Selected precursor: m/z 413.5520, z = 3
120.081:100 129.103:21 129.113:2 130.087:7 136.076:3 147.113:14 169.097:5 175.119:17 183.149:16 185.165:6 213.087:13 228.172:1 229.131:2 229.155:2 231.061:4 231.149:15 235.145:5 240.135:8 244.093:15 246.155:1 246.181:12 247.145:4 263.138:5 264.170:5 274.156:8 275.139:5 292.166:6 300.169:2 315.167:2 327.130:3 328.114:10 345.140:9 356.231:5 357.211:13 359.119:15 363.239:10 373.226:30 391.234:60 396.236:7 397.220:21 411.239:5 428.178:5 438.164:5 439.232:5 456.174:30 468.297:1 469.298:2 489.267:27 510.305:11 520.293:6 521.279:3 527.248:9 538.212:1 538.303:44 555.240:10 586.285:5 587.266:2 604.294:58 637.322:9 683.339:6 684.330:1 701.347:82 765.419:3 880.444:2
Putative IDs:
* KYVFPDDQVK 0.99
Modified residues: none | Chemical formula: C58H87N13O17 | Explained intensity: 80% | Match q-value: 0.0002 | From protein: Protein yellow (LOC113498622, A0A7E5W1J7) | Residues: 166-175 | Species: Trichoplusia ni | Observed mass: 1237.634 Da
Fragment assignments:
immonium F: 120.081
y_1-H2O: 129.103
y_1-NH3: 130.087
immonium Y: 136.076
y_1: 147.113
internal PD: 213.087
y_2-H2O: 228.172
y_2-NH3: 229.155
internal DD: 231.061
internal YV-CO: 235.145
internal DQ: 244.093
y_2: 246.181
internal VF: 247.145
internal YV: 263.138
a_2: 264.170
b_2-H2O: 274.156
b_2-NH3: 275.139
b_2: 292.166
internal PDD: 328.114
y_3-H2O: 356.231
y_3-NH3: 357.211
internal DDQ: 359.119
a_3: 363.239
b_3-H2O: 373.226
b_3: 391.234
internal PDDQ: 456.174
y_4: 489.267
a_4: 510.305
b_4-H2O: 520.293
b_4-NH3: 521.279
b_4: 538.303
internal PDDQV: 555.240
y_5-H2O: 586.285
y_5-NH3: 587.266
y_5: 604.294
y_6-H2O: 683.339
y_6: 701.347

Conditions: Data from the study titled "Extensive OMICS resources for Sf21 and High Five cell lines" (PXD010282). Organisms in this study: Spodoptera frugiperda and Trichoplusia ni. The sample: strain: High Five; material: cells; extract: tryptic peptides, high pH reversed-phase prefractionated; method: MaxQuant Andromeda peak list, HCD FTMS. The enzyme used for digestion was trypsin. The software merged each recognised isotope cluster into one peak at charge 1.